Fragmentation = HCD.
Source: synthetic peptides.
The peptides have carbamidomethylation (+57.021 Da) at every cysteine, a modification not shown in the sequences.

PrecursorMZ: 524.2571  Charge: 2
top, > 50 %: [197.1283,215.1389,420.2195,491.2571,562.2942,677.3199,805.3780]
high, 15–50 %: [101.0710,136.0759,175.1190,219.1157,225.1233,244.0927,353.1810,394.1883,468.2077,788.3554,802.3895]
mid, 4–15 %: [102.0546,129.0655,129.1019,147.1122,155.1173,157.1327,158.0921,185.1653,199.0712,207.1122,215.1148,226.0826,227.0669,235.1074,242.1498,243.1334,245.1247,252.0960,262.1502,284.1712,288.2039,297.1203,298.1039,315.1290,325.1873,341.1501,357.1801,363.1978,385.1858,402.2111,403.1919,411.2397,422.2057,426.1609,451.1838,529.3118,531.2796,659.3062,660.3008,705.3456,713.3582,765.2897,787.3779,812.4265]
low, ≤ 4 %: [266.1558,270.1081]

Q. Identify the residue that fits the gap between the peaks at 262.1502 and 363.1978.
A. The two peaks differ by 101.0476; this matches threonine (T), residue mass 101.0477.

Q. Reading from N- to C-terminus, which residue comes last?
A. Arginine, symbol R.

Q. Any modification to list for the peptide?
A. Nope.

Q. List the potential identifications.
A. EIQDAAGTSR - 99%

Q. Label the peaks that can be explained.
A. 101.0710 is imm(Q), 102.0546 is a1+, 129.0655 is int(AG), 158.0921 is y1-NH3+, 175.1190 is y1+, 215.1389 is a2+, 225.1233 is b2-H2O+, 242.1498 is int(IQ), 243.1334 is b2+, 244.0927 is int(QD), 245.1247 is y2-NH3+, 262.1502 is y2+, 315.1290 is int(QDA), 353.1810 is b3-H2O+, 363.1978 is y3+, 394.1883 is y8-H2O++, 402.2111 is y4-H2O+, 403.1919 is y8++, 420.2195 is y4+, 468.2077 is b4-H2O+, 491.2571 is y5+, 562.2942 is y6+, 659.3062 is y7-H2O+, 677.3199 is y7+, 788.3554 is y8-NH3+, 805.3780 is y8+

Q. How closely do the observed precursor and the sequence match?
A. The theoretical value, m/z 524.2569, yields a relative error of +0.4 ppm.

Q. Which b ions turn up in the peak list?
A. b2.

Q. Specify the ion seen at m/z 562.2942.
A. m/z 562.2942 represents y6+, namely the last 6 residues (AAGTSR), charge 1+.